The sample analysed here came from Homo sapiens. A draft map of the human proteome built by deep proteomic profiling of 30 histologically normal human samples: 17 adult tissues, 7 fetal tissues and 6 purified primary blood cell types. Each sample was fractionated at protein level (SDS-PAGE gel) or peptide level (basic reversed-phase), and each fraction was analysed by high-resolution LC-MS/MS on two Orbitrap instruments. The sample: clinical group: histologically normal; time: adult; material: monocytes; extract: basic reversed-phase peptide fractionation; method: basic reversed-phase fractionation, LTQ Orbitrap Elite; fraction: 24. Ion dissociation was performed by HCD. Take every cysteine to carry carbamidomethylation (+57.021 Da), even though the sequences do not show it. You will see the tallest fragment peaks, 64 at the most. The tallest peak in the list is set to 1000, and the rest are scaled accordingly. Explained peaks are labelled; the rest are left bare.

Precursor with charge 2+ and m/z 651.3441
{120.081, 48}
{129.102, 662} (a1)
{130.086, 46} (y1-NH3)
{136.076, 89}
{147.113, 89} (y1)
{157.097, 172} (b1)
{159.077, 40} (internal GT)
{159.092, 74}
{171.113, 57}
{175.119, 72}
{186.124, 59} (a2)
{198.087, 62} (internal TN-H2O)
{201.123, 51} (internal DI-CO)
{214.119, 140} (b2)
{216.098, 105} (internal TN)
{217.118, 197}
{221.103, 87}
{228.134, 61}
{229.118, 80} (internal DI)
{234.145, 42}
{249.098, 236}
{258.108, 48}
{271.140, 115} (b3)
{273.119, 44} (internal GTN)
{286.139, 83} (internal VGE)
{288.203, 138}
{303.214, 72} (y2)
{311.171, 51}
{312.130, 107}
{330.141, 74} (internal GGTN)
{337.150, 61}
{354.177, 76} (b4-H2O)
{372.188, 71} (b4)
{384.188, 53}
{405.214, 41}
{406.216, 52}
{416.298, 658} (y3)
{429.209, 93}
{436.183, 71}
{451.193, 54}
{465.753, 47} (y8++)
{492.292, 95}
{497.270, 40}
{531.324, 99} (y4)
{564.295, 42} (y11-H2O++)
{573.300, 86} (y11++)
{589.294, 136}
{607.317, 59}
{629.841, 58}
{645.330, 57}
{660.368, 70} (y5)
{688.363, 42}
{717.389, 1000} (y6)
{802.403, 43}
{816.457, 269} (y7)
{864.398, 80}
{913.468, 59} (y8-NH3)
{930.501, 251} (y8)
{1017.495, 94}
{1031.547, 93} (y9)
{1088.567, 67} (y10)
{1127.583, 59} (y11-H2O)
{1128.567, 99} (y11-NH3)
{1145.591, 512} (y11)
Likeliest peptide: (carb)-IGGTNVGEDIRK
How sure: 0.99
Competing matches: none close
Modifications: carbamylation on the N-terminus
Share of listed intensity explained: 69%
From protein: Eukaryotic initiation factor 4A-III (EIF4A3, P38919)
Protein positions: 141-152
Protein's organism: Homo sapiens
Order not shown by the fragments: none